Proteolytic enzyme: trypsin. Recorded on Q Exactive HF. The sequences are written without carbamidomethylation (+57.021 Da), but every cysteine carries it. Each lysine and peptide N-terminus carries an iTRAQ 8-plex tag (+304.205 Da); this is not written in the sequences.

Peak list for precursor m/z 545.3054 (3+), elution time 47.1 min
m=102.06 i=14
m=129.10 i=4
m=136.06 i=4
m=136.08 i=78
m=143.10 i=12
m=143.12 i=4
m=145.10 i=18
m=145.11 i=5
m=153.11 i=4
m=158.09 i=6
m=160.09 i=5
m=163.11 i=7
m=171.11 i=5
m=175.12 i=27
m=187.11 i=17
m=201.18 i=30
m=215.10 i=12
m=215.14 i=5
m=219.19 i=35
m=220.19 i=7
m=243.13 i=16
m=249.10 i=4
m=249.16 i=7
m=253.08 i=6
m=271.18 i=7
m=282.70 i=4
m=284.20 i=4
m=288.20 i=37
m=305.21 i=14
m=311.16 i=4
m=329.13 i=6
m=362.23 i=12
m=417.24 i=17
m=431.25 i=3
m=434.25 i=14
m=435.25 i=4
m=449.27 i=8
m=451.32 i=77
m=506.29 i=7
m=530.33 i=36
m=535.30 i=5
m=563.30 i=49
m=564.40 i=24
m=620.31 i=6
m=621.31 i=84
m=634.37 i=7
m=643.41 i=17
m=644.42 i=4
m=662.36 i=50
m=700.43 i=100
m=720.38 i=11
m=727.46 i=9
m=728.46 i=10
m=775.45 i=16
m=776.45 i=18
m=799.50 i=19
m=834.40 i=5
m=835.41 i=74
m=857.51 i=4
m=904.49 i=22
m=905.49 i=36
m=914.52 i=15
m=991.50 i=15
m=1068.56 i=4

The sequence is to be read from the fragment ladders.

The 3+ precursor at m/z 545.3054 corresponds to a neutral mass of 1632.894 Da.

y series read C-terminus first; origin at water plus a proton (19.018):
y1 175.12: +156.10 = R
y2 288.20: +113.08 = L/I
y3 417.24: +129.04 = E
y4 530.33: +113.09 = L/I
y5 643.41: +113.08 = L/I
y6 700.43: +57.02 = G
y7 799.50: +99.07 = V
y8 914.52: +115.02 = D
From the last y ion up to MH+: 719.38 = a gap, left open

b series, N-terminal end first, starting from the mass of a proton (1.007):
b1 362.23: +361.22 = G with the terminal +304.21
b2 449.27: +87.04 = S
b3 506.29: +57.02 = G
b4 621.31: +115.02 = D
b5 720.38: +99.07 = V
b6 835.41: +115.03 = D
b? 991.50: +156.09 = perhaps R, or G + V (order unknown)

The peptide in the match is GSGDVDVGLLELR, at 1632.899 Da by calculation. The ladders do not distinguish L from I.

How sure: 0.99
Ions assigned: y6 at 700.43; b4 at 621.31; b6 at 835.41; y2 at 288.20; y4 at 530.33; y1 at 175.12; y7 at 799.50; DV-CO internal at 187.11; y3 at 417.24; y5 at 643.41; LE internal at 243.13; y8 at 914.52; b8 at 991.50; tag ion at 305.21; Imm-E at 102.06; DV internal at 215.10; b1 at 362.23; b5 at 720.38; b2 at 449.27; y2-NH3 at 271.18; b3 at 506.29; y1-NH3 at 158.09; LE-CO internal at 215.14; GL internal at 171.11; GLL internal at 284.20; GL-CO internal at 143.12; b2-H2O at 431.25